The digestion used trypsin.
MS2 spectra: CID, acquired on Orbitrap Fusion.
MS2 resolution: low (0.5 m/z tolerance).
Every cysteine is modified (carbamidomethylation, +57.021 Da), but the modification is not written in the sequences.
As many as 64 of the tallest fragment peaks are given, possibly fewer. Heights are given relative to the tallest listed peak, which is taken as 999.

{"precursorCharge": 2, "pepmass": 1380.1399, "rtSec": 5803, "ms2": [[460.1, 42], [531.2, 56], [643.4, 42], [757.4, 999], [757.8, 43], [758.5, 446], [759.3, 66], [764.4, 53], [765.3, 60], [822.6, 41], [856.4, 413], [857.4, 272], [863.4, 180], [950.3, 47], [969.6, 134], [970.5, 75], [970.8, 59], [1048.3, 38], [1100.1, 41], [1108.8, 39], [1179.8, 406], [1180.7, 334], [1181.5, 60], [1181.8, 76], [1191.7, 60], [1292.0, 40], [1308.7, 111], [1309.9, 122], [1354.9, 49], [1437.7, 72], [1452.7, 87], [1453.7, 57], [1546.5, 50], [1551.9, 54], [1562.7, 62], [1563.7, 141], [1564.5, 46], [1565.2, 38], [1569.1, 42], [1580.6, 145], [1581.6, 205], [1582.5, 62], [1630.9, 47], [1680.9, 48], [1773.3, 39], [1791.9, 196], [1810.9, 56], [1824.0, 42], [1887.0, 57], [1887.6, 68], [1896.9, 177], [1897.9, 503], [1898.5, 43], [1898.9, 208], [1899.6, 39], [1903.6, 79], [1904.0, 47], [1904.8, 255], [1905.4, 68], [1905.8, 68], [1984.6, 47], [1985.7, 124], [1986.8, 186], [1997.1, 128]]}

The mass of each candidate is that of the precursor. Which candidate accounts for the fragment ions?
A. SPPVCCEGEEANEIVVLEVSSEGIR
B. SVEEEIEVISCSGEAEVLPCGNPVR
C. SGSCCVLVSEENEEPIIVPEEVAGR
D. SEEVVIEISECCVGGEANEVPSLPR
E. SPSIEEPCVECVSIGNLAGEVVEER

SGSCCVLVSEENEEPIIVPEEVAGR (C). Per candidate, the matched b and y ions number 0 for A, 1 for B, 15 for C, 3 for D and 1 for E.

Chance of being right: 0.99
Annotation: 531.2 = y5, 757.4 = y7, 764.4 = b7, 856.4 = y8, 857.4 = y8 13C, 863.4 = b8, 950.3 = b9, 969.6 = y9, 970.5 = y9 13C, 1179.8 = y11, 1180.7 = y11 13C, 1308.7 = y12, 1437.7 = y13, 1551.9 = y14, 1562.7 = b14-H2O, 1563.7 = b14-NH3, 1564.5 = b14-NH3 13C, 1580.6 = b14, 1680.9 = y15, 1791.9 = y16-H2O, 1896.9 = y17, 1985.7 = b18-NH3, 1986.8 = b18-NH3 13C